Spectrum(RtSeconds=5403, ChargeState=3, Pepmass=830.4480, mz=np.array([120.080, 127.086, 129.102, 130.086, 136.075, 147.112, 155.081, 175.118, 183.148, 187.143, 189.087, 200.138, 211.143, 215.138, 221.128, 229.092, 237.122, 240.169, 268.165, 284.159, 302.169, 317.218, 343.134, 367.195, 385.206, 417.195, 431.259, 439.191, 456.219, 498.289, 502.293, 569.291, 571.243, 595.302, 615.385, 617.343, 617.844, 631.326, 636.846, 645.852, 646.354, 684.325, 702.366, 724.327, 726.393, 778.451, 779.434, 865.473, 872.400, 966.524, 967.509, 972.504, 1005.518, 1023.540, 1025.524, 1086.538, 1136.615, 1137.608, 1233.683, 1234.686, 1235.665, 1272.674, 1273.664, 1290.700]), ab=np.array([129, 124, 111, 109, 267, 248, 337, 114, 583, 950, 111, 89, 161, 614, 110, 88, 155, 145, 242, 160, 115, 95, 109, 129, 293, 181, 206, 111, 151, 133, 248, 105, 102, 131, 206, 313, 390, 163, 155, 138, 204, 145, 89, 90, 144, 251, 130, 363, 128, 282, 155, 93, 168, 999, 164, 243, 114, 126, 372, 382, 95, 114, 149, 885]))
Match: TLSTIDLGGNNIGPIGTSYIANAVK
Confidence: 99%
Close rivals: n/a
Matched intensity: 82%; Bonds covered: 17 of 24; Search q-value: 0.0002; Protein: Uncharacterized protein (Mp_4g21830, A0AAF6BCF1); Protein positions: 423-447; Taxon: Marchantia polymorpha; Observed mass: 2488.322 Da; Residues the ladder does not order: T1-L2, T4-D6, L7-N10, A23-V24
Explained peaks:
mz,ion
147.11,y1 +K
317.22,y3 +AV
431.26,y4 +N
502.29,y5 +A
615.39,y6 +I
778.45,y7 +Y
865.47,y8 +S
966.52,y9 +T
1023.54,y10 +G
1136.62,y11 +I
1233.68,y12 +P
617.34,y12^2
1290.70,y13 +G
645.85,y13^2
215.14,b2 +TL
302.17,b3 +S
631.33,b6 +TID
972.50,b10
1086.54,b11 +N
129.10,y1-H2O
130.09,y1-NH3
1005.52,y10-H2O
1272.67,y13-H2O
1273.66,y13-NH3
636.85,y13-H2O^2
284.16,b3-H2O
385.21,b4-H2O
498.29,b5-H2O
726.39,b7-H2O
187.14,a2
127.09,internal-GP-CO
155.08,internal-GP
183.15,internal-PI-CO
189.09,internal-ST
211.14,internal-PI
229.09,internal-NN
268.17,internal-IGP
343.13,internal-GGNN
417.20,internal-STID
136.08,Y immonium
617.84,y12^2 M+1
646.35,y13^2 M+1
1234.69,y12 M+1

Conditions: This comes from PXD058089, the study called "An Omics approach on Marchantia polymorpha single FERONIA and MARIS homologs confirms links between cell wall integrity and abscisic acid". The sample was prepared from Marchantia polymorpha. Peptides were produced with trypsin as the protease. Note that the data were acquired on Q Exactive Plus with HCD fragmentation.